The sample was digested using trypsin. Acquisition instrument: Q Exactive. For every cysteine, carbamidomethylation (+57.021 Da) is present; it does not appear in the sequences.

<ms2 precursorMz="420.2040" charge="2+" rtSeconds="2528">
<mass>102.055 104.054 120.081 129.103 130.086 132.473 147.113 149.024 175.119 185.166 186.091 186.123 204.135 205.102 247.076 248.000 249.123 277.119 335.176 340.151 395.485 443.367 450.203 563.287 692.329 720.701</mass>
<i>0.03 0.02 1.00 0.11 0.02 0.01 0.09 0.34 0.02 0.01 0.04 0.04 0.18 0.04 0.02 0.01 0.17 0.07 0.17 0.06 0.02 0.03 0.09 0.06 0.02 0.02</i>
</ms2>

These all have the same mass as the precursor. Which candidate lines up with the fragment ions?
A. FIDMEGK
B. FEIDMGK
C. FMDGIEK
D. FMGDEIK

Answer: B
b and y ion matches: 3 for A, 7 for B, 2 for C and 2 for D.

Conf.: confident
Marked peaks: 120.081 Imm-F; 204.135 y_2+; 249.123 a_2+; 335.176 y_3+; 129.103 y_1-H2O+; 450.203 y_4+; 147.113 y_1+; 277.119 b_2+; 563.287 y_5+; 186.123 y_2-H2O+; 102.055 Imm-E; 130.086 y_1-NH3+; 692.329 y_6+; 104.054 Imm-M; 247.076 internal DM